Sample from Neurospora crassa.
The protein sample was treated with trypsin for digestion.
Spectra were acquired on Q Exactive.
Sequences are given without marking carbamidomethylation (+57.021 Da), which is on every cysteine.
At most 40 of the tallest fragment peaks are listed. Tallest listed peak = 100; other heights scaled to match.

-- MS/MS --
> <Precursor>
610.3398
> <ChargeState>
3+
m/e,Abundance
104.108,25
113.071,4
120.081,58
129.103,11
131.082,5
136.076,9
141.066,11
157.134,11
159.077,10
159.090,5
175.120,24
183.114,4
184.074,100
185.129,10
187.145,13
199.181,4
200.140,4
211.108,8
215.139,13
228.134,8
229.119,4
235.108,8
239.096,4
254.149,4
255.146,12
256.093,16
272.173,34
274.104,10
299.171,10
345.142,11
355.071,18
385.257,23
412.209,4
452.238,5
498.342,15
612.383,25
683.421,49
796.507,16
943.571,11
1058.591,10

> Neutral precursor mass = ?
M = (m/z − 1.00728) × 3 = 1827.998 Da.

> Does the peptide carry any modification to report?
No, none.

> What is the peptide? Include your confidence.
1. GTDAVTLLDFLANLLPR, fairly confident, 90%

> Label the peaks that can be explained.
- immonium F, 120.081
- y(6), 683.421
- y(2), 272.173
- y(5), 612.383
- y(1), 175.120
- y(3), 385.257
- b(3)-H2O, 256.093
- y(7), 796.507
- y(4), 498.342
- int. TL-CO, 187.145
- int. TL, 215.139
- y(2)-NH3, 255.146
- b(2)-H2O, 141.066
- y(8), 943.571
- int. LA-CO, 157.134
- b(4), 345.142
- b(2), 159.077
- b(3), 274.104
- int. LAN, 299.171
- int. LA, 185.129
- int. NL, 228.134
- a(2), 131.082
- int. LD, 229.119
- int. NL-CO, 200.140

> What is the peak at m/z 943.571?
The signal at m/z 943.571 corresponds to y(8), namely the last 8 residues (FLANLLPR), charge 1+.

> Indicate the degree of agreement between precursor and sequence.
Error -6.5 ppm vs. calculated m/z 610.3438.

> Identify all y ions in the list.
y1, y2, y3, y4, y5, y6, y7 and y8.

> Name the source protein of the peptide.
DUF1941-domain-containing protein (NCU06445, U9W4J8), residues 226 to 242.